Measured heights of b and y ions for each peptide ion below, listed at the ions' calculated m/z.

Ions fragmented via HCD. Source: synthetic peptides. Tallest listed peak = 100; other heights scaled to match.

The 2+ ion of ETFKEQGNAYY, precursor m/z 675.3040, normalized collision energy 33
[182.081, 100] "y1";
[345.145, 84] "y2";
[1005.464, 51] "b9";
[635.304, 18] "b5";
[503.235, 17] "b9^2";
[231.098, 16] "b2";
[763.362, 14] "b6";
[934.427, 13] "b8";
[820.384, 12] "b7";
[378.166, 8] "b3";
[467.717, 5] "b8^2";
[506.261, 5] "b4";
[587.246, 5] "y5";
[715.305, 5] "y6"

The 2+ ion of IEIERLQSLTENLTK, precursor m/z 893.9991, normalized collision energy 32
[248.160, 100] "y2";
[882.504, 50] "b7";
[1312.711, 48] "b11";
[1082.620, 47] "b9";
[1426.754, 42] "b12";
[147.113, 41] "y1";
[243.134, 38] "b2";
[475.287, 36] "y4";
[772.936, 36] "y13^2";
[770.422, 30] "b13^2";
[705.378, 26] "y6";
[361.245, 25] "y3";
[1183.668, 25] "b10";
[1539.838, 24] "b13";
[969.536, 21] "b8";
[651.872, 20] "y11^2";
[641.362, 19] "b5";
[905.494, 18] "y8";
[604.330, 17] "y5";
[713.880, 16] "b12^2";
[754.446, 14] "b6";
[592.338, 13] "b10^2";
[656.859, 11] "b11^2";
[820.946, 10] "b14^2";
[1146.636, 9] "y10";
[485.261, 8] "b4";
[1640.885, 8] "b14";
[541.814, 7] "b9^2";
[818.462, 7] "y7";
[837.457, 6] "y14^2";
[1033.552, 6] "y9";
[356.218, 5] "b3";
[441.756, 2] "b7^2";
[716.394, 2] "y12^2";
[1431.780, 2] "y12"

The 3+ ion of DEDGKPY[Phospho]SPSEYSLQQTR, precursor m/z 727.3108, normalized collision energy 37
[732.400, 100] "y6";
[532.284, 62] "y4";
[895.463, 60] "y7";
[645.368, 49] "y5";
[972.335, 28] "b8";
[404.225, 26] "y3";
[1024.506, 20] "y8";
[245.077, 19] "b2";
[175.119, 15] "y1";
[276.167, 15] "y2";
[1111.538, 15] "y9";
[1285.462, 10] "b11";
[545.220, 7] "b5";
[360.104, 6] "b3";
[885.303, 6] "b7";
[417.125, 5] "b4";
[1208.591, 5] "y10";
[1156.419, 4] "b10";
[818.356, 3] "y13^2";
[323.188, 2] "y5^2";
[486.671, 2] "b8^2";
[578.713, 2] "b10^2";
[642.273, 2] "b6";
[1295.623, 2] "y11";
[535.197, 1] "b9^2";
[604.799, 1] "y10^2"

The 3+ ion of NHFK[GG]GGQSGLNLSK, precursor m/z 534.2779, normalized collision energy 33
[718.409, 100] "y7";
[252.109, 68] "b2";
[631.377, 65] "y6";
[234.145, 37] "y2";
[461.272, 30] "y4";
[399.178, 25] "b3";
[147.113, 21] "y1";
[960.511, 20] "y10";
[574.356, 16] "y5";
[321.161, 14] "b4^2";
[641.315, 13] "b4";
[347.229, 12] "y3";
[349.672, 12] "b5^2";
[698.337, 11] "b5";
[675.362, 10] "y12^2";
[846.468, 8] "y8";
[378.183, 6] "b6^2";
[442.212, 6] "b7^2";
[743.892, 6] "y13^2";
[903.489, 6] "y9";
[755.358, 5] "b6";
[359.708, 4] "y7^2";
[452.248, 4] "y9^2";
[601.828, 4] "y11^2";
[627.802, 4] "b11^2"